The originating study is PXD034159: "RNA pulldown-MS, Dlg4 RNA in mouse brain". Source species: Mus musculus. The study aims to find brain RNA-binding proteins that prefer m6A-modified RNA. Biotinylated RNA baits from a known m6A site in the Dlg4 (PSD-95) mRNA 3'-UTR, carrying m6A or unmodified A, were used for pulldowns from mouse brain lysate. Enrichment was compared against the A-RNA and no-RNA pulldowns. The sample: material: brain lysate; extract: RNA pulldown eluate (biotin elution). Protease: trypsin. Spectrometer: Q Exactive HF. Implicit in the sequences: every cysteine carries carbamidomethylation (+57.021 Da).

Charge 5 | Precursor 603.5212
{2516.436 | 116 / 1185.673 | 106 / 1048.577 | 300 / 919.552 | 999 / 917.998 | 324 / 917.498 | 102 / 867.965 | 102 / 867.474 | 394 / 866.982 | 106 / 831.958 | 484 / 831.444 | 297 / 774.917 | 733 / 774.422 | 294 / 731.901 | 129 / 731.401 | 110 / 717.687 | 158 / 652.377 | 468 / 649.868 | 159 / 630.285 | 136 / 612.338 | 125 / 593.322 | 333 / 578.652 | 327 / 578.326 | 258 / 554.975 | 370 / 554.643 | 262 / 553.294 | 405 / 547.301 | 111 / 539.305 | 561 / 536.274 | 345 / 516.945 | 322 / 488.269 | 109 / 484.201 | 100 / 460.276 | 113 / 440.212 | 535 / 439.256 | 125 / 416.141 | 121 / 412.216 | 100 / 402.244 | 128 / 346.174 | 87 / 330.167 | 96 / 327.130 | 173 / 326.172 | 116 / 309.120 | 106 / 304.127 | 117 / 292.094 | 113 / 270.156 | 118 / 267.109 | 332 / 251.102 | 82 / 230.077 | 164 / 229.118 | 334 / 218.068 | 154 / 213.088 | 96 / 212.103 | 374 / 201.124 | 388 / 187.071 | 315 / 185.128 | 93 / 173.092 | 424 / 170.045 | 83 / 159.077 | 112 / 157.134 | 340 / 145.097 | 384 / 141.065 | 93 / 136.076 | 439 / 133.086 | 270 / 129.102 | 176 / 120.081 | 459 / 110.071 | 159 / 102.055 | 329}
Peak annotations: 102.055 -> Imm-E, 110.071 -> Imm-H, 136.076 -> Imm-Y, 145.097 -> internal-TA-28, 157.134 -> internal-AL-28, 159.077 -> internal-GE-28, 173.092 -> internal-TA, 185.128 -> internal-AL, 187.071 -> internal-GE, 201.124 -> internal-LS, 212.103 -> b2, 213.088 -> internal-PD, 229.118 -> internal-DI, 230.077 -> internal-ND, 251.102 -> internal-SY, 267.109 -> internal-HE, 270.156 -> y4^2, 309.120 -> b3-18, 326.172 -> internal-PDI, 327.130 -> b3, 330.167 -> internal-DLT, 402.244 -> y3, 412.216 -> a4, 416.141 -> internal-GEND, 439.256 -> internal-PDIL, 440.212 -> b4, 460.276 -> y8^2, 516.945 -> y13^3, 536.274 -> b5-17, 539.305 -> y4, 553.294 -> b5, 554.643 -> y14^3, 554.975 -> y14^3 isotope, 578.326 -> y15^3, 593.322 -> y10^2, 649.868 -> y11^2, 652.377 -> b6, 731.401 -> y12^2, 731.901 -> y12^2 isotope, 774.917 -> y13^2, 831.444 -> y14^2, 866.982 -> y15^2, 917.498 -> y16^2, 919.552 -> y8, 1048.577 -> y9
Peptide call: NPDILVGENDLTALSYLHEPAVLHNLR
ID confidence: 99%
Elemental formula: C134H213N37O42
Precursor mass error: +0.9 ppm
Share of listed intensity explained: 74%
Bond coverage: 16 of 26
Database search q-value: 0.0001
Observed mass: 3012.570 Da
Order not shown by the fragments: N1-P2, G7-L11, P20-L23, N25-R27